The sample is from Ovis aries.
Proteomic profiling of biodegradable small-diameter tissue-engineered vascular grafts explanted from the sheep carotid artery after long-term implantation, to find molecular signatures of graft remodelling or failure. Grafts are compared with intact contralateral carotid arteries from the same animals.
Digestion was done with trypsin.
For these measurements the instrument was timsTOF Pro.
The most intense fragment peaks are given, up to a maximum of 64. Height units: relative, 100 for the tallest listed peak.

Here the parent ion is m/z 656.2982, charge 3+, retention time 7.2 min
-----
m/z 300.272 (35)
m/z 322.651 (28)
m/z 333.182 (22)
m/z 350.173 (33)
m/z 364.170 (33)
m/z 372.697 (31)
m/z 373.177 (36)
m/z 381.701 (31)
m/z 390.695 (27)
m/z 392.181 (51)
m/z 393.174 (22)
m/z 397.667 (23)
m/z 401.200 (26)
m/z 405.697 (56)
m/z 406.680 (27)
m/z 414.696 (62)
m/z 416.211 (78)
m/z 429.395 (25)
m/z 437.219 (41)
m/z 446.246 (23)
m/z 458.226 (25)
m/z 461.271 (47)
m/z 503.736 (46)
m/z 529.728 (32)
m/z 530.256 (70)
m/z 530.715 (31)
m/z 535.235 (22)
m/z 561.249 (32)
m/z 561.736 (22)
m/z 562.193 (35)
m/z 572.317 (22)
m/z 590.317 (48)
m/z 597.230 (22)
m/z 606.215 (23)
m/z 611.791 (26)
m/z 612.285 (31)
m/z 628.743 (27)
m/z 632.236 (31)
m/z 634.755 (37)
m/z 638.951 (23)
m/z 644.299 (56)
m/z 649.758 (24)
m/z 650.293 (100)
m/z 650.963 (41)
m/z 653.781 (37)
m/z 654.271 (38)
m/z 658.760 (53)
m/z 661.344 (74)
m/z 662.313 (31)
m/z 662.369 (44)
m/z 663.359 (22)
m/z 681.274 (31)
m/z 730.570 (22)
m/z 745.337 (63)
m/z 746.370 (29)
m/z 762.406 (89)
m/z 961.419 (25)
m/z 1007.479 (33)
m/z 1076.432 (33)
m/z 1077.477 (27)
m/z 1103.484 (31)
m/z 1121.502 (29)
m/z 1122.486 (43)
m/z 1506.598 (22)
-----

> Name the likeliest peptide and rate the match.
* RMQNNTTDDETAEKEGK 99%

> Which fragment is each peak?
322.651 [b_5 2+]; 333.182 [y_3]; 364.170 [b_6-H2O 2+]; 372.697 [y_7-H2O 2+]; 373.177 [b_6 2+]; 381.701 [y_7 2+]; 414.696 [b_7-H2O 2+]; 416.211 [b_3]; 437.219 [y_8-H2O 2+]; 458.226 [internal AEKE]; 461.271 [y_4]; 503.736 [y_9 2+]; 529.728 [b_9-H2O 2+]; 530.256 [b_4]; 561.249 [y_10 2+]; 590.317 [y_5]; 644.299 [b_5]; 650.293 [parent-H2O 3+]; 653.781 [b_11 2+]; 661.344 [y_6]; 745.337 [b_6]; 762.406 [y_7]; 961.419 [b_8]; 1076.432 [b_9]; 1103.484 [y_10-H2O]; 1121.502 [y_10]; 1506.598 [b_13]

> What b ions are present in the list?
b3, b4, b5, b6, b8, b9, b11 and b13.